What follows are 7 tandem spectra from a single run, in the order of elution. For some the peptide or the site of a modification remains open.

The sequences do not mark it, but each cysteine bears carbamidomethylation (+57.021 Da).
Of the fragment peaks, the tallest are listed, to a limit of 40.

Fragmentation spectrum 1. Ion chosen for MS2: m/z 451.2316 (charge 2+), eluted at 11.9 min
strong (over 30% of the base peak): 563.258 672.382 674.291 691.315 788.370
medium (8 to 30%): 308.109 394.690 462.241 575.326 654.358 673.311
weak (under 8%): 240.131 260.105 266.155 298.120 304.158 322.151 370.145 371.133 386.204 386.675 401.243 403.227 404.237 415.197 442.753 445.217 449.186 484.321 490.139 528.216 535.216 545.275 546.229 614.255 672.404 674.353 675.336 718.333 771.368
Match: LPQCVER - 90%
Matched intensity: 57% | Cleavages seen: 5 of 6 | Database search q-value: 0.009
Assignments: 260.11 (internal CV) | 304.16 (y2) | 386.20 (y3-NH3) | 394.69 (y6^2) | 403.23 (y3) | 546.23 (y4-NH3) | 563.26 (y4) | 614.26 (internal PQCVE) | 673.31 (y5-H2O) | 674.29 (y5-NH3) | 691.32 (y5) | 788.37 (y6)

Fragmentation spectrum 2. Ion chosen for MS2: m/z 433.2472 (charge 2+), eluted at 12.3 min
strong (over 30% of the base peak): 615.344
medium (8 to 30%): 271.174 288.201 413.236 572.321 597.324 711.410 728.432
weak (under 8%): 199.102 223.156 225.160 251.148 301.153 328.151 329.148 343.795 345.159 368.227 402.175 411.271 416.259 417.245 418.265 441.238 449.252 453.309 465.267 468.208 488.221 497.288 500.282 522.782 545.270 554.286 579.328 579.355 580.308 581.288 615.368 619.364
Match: HLPTEIR - 45% or another sequence or form - 55%
Assignments: 223.16 (a2) | 251.15 (b2) | 271.17 (y2-NH3) | 288.20 (y2) | 328.15 (internal PTE) | 417.25 (y3) | 449.25 (b4) | 500.28 (y4-H2O) | 597.32 (y5-H2O) | 615.34 (y5) | 711.41 (y6-NH3) | 728.43 (y6)

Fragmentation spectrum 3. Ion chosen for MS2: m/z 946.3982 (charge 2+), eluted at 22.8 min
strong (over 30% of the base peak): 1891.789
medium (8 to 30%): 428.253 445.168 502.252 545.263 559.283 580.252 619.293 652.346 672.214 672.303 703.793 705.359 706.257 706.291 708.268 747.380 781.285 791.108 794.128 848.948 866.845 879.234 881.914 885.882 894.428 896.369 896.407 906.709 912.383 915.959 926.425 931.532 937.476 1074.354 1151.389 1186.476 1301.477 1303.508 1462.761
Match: VTGGLYNCDTTSSSCNR - 90%
Matched intensity: 30% | Cleavages seen: 4 of 16 | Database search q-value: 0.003
Assignments: 428.25 (b5) | 705.36 (b7) | 912.38 (y8) | 1301.48 (y11) | 1891.79 (prec)

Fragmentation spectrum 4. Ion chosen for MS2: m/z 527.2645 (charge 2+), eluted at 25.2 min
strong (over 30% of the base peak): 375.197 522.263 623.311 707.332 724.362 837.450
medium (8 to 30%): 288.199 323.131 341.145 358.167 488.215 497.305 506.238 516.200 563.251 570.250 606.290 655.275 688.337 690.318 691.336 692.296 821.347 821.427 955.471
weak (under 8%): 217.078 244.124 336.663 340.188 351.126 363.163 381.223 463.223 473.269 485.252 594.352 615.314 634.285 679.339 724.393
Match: DTLTTFNNK - 75% or DTITTFNNK - 15%
These differ only by I and L, which have the same mass.
Assignments for the leading candidate: 217.08 (b2) | 358.17 (y3-NH3) | 363.16 (internal TFN) | 375.20 (y3) | 522.26 (y4) | 606.29 (y5-NH3) | 623.31 (y5) | 679.34 (b6) | 707.33 (y6-NH3) | 724.36 (y6) | 837.45 (y7)

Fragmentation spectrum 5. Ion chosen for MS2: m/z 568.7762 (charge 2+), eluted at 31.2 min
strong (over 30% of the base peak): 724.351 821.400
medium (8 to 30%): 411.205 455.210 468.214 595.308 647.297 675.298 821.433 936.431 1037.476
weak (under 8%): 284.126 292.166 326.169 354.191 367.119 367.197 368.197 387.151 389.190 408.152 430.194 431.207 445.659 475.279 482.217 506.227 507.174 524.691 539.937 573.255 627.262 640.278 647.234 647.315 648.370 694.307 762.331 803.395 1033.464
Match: VTDPELDGYK - 99%
Matched intensity: 57% | Cleavages seen: 6 of 9 | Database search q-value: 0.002
Assignments: 292.17 (y2-H2O) | 367.20 (y3) | 411.21 (y7^2) | 455.21 (internal DPEL) | 595.31 (y5) | 675.30 (internal PELDGY) | 724.35 (y6) | 803.40 (y7-H2O) | 821.40 (y7) | 936.43 (y8) | 1037.48 (y9)

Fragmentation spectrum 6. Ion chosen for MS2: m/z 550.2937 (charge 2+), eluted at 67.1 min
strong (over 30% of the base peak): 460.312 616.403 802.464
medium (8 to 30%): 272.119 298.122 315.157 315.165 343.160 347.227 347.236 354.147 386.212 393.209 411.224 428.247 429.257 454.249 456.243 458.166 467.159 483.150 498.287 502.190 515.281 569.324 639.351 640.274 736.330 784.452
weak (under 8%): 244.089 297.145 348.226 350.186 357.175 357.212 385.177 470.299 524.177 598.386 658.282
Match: no confident match

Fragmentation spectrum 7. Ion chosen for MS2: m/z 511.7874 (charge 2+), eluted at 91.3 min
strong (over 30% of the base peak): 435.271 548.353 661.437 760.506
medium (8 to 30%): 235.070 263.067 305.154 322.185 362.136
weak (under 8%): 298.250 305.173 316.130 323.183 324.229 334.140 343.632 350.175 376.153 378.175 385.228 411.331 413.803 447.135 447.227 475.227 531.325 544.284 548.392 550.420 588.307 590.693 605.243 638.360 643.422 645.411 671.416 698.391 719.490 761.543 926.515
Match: (ac)-MSTLILFR - 60% or another sequence or form - 40%
Assignments: 322.19 (y2) | 334.14 (a3) | 362.14 (b3) | 435.27 (y3) | 447.23 (a4) | 475.23 (b4) | 531.33 (y4-NH3) | 548.35 (y4) | 588.31 (b5) | 661.44 (y5)

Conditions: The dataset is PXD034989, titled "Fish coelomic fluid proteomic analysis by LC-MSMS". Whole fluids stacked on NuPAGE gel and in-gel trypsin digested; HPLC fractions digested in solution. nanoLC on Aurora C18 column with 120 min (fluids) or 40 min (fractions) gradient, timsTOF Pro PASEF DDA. Digested with trypsin. Acquired on timsTOF Pro.